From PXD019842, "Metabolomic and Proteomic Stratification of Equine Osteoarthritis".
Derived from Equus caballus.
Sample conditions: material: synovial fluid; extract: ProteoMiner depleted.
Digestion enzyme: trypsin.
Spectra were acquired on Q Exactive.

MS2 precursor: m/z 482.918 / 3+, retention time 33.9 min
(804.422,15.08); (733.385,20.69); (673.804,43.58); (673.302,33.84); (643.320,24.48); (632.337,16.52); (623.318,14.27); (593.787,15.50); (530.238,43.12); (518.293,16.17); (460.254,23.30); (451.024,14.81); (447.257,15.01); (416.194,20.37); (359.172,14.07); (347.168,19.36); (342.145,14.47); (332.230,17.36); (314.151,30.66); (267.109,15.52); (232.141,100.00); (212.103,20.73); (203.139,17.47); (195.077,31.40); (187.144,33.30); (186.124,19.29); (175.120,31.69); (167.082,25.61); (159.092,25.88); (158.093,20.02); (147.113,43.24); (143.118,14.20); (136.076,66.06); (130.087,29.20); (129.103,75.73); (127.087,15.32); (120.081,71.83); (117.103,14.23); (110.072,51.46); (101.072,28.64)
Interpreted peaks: 129.103 y1-H2O | 120.081 imm F | 147.113 y1 | 530.238 b5 | 195.077 b2-NH3 | 130.087 y1-NH3 | 101.072 imm Q | 643.320 b6 | 212.103 b2 | 733.385 y7 | 416.194 b4 | 332.230 y3 | 632.337 y6 | 518.293 y5 | 127.087 a1 | 804.422 y8 | 447.257 y4 | 342.145 b3-NH3 | 359.172 b3
Candidates, best first:
#1 (+26.02)-QGFGNIATNADGKK	0.90
Theoretical neutral mass: 1445.7263 Da
Intensity explained: 46%
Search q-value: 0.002
Precursor neutral mass: 1445.732 Da